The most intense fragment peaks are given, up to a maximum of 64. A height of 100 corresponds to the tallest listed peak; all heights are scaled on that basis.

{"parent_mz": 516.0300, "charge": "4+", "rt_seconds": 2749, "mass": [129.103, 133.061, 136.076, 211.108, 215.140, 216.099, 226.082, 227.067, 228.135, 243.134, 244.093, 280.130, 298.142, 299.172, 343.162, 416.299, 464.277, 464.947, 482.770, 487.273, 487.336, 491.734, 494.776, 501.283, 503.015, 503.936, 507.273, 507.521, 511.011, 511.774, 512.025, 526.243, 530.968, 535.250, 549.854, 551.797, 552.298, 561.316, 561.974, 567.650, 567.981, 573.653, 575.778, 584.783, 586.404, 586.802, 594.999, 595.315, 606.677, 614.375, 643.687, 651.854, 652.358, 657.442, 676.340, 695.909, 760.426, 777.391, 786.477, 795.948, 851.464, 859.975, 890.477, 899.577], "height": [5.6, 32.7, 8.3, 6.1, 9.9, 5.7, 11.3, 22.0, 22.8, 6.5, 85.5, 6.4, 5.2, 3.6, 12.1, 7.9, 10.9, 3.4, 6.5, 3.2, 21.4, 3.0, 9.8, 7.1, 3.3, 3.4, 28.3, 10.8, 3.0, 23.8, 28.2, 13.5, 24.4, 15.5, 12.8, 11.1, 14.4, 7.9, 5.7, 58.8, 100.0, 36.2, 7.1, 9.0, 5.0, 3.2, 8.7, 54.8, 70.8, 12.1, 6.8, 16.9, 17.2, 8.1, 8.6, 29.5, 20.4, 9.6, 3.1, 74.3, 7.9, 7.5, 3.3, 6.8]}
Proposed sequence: DQVQAEYEAKLEAVALRK 99%
Modifications: none; Share of listed intensity explained: 55%; Bond coverage: 14 of 17; Measured neutral mass: 2060.091 Da
Interpreted peaks: y1-H2O (129.103) | imm Y (136.076) | LE-CO internal (215.140) | a2 (216.099) | b2-H2O (226.082) | b2-NH3 (227.067) | QV internal (228.135) | LE internal (243.134) | b2 (244.093) | VQA internal (299.172) | b3 (343.162) | y3 (416.299) | y12(3+) (464.277) | y17(4+) (487.273) | y4 (487.336) | parent-NH3(4+) (511.774) | parent-NH3(4+) M+1 (512.025) | y14(3+) (530.968) | y10(2+) (549.854) | y15(3+) (573.653) | y5 (586.404) | y16(3+) (606.677) | y11(2+) (614.375) | y6 (657.442) | y12(2+) (695.909) | y13(2+) (760.426) | y7 (786.477) | y14(2+) (795.948) | y15-NH3(2+) (851.464) | y15(2+) (859.975) | y8 (899.577)

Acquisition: Sampled organism(s): Homo sapiens. Enzymatic digestion was performed using trypsin. Peptides were fragmented with HCD.